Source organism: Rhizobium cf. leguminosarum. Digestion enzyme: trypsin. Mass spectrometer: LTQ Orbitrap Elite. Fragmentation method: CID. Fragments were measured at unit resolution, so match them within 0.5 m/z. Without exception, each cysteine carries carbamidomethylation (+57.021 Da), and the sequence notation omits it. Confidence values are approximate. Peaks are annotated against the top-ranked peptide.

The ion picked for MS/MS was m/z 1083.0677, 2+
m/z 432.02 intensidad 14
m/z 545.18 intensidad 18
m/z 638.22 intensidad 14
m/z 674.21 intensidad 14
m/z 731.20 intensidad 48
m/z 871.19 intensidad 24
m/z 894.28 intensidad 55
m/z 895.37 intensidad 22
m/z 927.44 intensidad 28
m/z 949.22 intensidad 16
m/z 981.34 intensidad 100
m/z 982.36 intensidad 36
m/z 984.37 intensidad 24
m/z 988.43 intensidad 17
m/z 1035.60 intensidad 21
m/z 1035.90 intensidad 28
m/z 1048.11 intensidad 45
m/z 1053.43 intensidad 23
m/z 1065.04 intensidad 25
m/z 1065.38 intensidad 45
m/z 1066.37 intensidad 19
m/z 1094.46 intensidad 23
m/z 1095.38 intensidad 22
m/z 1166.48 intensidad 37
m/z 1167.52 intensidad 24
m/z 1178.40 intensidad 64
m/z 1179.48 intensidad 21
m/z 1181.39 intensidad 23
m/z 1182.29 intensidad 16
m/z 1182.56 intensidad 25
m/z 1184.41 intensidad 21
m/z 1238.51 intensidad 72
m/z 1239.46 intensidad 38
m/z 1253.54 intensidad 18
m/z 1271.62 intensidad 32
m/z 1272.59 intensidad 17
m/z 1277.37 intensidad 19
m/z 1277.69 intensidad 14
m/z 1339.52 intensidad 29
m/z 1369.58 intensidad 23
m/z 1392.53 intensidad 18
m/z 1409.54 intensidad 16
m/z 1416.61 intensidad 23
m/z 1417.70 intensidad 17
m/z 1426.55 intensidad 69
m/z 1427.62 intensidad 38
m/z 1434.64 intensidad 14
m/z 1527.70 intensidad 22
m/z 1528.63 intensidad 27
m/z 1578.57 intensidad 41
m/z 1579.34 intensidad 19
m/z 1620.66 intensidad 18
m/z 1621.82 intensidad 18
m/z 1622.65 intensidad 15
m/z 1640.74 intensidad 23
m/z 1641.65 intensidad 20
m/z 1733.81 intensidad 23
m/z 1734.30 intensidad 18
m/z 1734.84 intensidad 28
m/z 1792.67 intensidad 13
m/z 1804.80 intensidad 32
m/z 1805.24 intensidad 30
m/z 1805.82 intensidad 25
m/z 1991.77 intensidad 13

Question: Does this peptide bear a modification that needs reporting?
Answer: No, there is none to report.

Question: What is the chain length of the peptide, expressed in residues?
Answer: A total of 22 residues.

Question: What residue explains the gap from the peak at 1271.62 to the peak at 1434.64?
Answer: The spacing of 163.02 matches tyrosine (Y), whose residue mass is 163.06.

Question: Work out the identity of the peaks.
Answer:
* 432.02 = y4
* 545.18 = y5
* 674.21 = y6
* 731.20 = y7
* 894.28 = y8
* 981.34 = y9
* 1094.46 = y10
* 1181.39 = y11
* 1238.51 = y12
* 1369.58 = y13
* 1426.55 = y14
* 1527.70 = y15
* 1640.74 = y16
* 638.22 = b7
* 927.44 = b10
* 984.37 = b11
* 1271.62 = b14
* 1434.64 = b15
* 1620.66 = b17
* 1733.81 = b18
* 1804.80 = b19
* 1409.54 = y14-NH3
* 1053.43 = b12-H2O
* 1166.48 = b13-H2O
* 1253.54 = b14-H2O
* 1416.61 = b15-H2O
* 895.37 = y8 M+1
* 982.36 = y9 M+1
* 1167.52 = b13-H2O M+1
* 1182.29 = y11 M+1
* 1239.46 = y12 M+1
* 1272.59 = b14 M+1
* 1417.70 = b15-H2O M+1
* 1427.62 = y14 M+1
* 1621.82 = b17 M+1
* 1641.65 = y16 M+1

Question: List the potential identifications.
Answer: AGLVAILTGMGSLSYGELAGER [99%]

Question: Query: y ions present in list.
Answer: y4, y5, y6, y7, y8, y9, y10, y11, y12, y13, y14, y15 and y16.

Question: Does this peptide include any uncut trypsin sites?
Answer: Missed sites: 0.

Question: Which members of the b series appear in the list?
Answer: b7, b10, b11, b14, b15, b17, b18 and b19.